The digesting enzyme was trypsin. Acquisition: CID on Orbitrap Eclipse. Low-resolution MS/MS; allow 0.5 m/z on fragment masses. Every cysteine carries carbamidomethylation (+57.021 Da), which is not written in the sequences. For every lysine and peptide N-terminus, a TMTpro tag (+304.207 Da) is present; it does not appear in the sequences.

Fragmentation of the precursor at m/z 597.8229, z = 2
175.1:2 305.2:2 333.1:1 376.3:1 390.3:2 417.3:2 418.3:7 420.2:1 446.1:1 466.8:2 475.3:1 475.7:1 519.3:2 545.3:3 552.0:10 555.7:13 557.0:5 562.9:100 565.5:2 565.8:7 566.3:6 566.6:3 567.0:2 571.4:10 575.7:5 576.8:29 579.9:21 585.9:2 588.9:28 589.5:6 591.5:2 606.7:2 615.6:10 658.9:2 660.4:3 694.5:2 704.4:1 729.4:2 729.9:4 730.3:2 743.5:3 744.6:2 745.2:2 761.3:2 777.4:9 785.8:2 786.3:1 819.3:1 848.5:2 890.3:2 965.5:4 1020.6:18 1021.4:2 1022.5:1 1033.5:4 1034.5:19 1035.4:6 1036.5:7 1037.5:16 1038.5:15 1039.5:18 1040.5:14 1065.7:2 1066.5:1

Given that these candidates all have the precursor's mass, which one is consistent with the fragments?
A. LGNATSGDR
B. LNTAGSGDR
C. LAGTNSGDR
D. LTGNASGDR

(A)

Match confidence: very high, 99%
Peak labels: 418.3 = b1; 571.4 = b3-H2O; 588.9 = precursor-H2O++; 589.5 = b3; 660.4 = b4; 743.5 = b5-H2O; 744.6 = b5-H2O isotope; 777.4 = y8; 848.5 = b6; 1020.6 = b8; 1021.4 = b8 isotope